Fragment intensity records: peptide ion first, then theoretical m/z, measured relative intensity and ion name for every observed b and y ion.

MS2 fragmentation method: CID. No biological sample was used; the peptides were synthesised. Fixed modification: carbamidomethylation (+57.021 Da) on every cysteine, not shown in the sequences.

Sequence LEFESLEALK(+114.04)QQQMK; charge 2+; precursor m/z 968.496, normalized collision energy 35
278.153 2 y_2
390.202 5 b_3
406.212 10 y_3
519.245 7 b_4
534.270 15 y_4
544.798 2 y_8²⁺
606.277 8 b_5
609.319 5 y_9²⁺
662.329 44 y_5
665.861 4 y_10²⁺
701.864 5 b_11²⁺
709.377 8 y_11²⁺
719.361 9 b_6
765.894 3 b_12²⁺
773.898 9 y_12²⁺
829.923 14 b_13²⁺
847.433 38 y_13²⁺
848.404 18 b_7
895.443 8 b_14²⁺
904.467 100 y_6
911.954 39 y_14²⁺
919.441 28 b_8
1017.551 45 y_7
1032.525 28 b_9
1088.588 63 y_8
1217.631 45 y_9
1274.663 22 b_10
1330.715 11 y_10
1402.721 12 b_11
1417.747 17 y_11
1530.780 10 b_12
1546.789 2 y_12
1658.838 9 b_13
1693.858 2 y_13
1789.879 4 b_14

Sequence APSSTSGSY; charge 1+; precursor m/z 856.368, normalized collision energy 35
256.129 5 b_3
269.113 6 y_2
326.135 3 y_3
343.161 14 b_4
413.167 8 y_4
444.209 42 b_5
514.214 28 y_5
531.241 35 b_6
588.262 43 b_7
601.246 37 y_6
675.294 100 b_8
688.278 20 y_7
785.331 52 y_8

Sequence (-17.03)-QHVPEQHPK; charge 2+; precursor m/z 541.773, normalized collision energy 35
244.166 5 y_2
249.098 47 b_2
348.167 40 b_3
368.193 1 y_6²⁺
381.224 2 y_3
417.727 3 y_7²⁺
509.283 6 y_4
574.262 2 b_5
638.326 2 y_5
702.321 2 b_6
735.378 100 y_6
834.447 7 y_7
839.379 10 b_7

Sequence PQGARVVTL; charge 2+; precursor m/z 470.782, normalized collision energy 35
226.119 33 b_2
233.150 25 y_2
255.643 1 b_5²⁺
283.140 3 b_3
305.177 5 b_6²⁺
332.218 2 y_3
354.711 37 b_7²⁺
358.227 2 y_7²⁺
405.235 57 b_8²⁺
422.256 6 y_8²⁺
431.286 1 y_4
510.278 4 b_5
587.388 4 y_5
609.347 5 b_6
658.425 4 y_6
708.415 41 b_7
715.446 100 y_7
809.463 8 b_8
843.505 15 y_8

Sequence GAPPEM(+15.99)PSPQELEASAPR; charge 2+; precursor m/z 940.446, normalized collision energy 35
599.249 2 b_6
876.417 100 y_16²⁺
1097.559 1 y_10
1281.643 7 y_12

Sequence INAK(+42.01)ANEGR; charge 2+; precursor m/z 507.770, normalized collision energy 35
175.119 2 y_1
228.134 35 b_2
232.140 18 y_2
299.171 21 b_3
358.688 3 y_6²⁺
361.183 11 y_3
394.206 31 y_7²⁺
451.228 32 y_8²⁺
469.277 25 b_4
475.226 41 y_4
540.314 12 b_5
546.263 92 y_5
654.357 4 b_6
716.369 42 y_6
783.400 8 b_7
787.406 100 y_7
840.421 1 b_8
901.449 8 y_8

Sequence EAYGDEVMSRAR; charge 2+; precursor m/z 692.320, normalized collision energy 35
246.156 4 y_2
360.203 13 y_6²⁺
402.257 2 y_3
421.172 3 b_4
424.724 100 y_7²⁺
482.237 5 y_8²⁺
489.289 4 y_4
510.748 7 y_9²⁺
536.199 4 b_5
592.280 20 y_10²⁺
605.264 2 b_11²⁺
620.330 9 y_5
627.798 81 y_11²⁺
665.241 6 b_6
719.398 11 y_6
764.310 2 b_7
848.441 11 y_7
963.468 8 y_8
1020.489 3 y_9
1138.483 6 b_10
1209.521 10 b_11

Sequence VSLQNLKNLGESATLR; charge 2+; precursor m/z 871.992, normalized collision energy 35
389.251 4 y_3
428.250 2 b_4
460.288 3 y_4
480.759 2 y_9²⁺
542.293 4 b_5
544.807 2 y_10²⁺
547.320 29 y_5
601.349 1 y_11²⁺
655.377 12 b_6
658.370 10 y_12²⁺
676.362 9 y_6
677.870 3 b_13²⁺
722.399 10 y_13²⁺
728.394 1 b_14²⁺
733.384 55 y_7
778.941 22 y_14²⁺
783.472 6 b_7
784.936 1 b_15²⁺
822.457 14 y_15²⁺
846.468 38 y_8
897.515 8 b_8
960.511 100 y_9
1010.599 17 b_9
1067.621 2 b_10
1088.606 76 y_10
1196.663 8 b_11
1201.690 27 y_11
1283.695 2 b_12
1315.733 28 y_12
1354.733 3 b_13
1443.791 5 y_13
1455.780 1 b_14
1568.864 4 b_15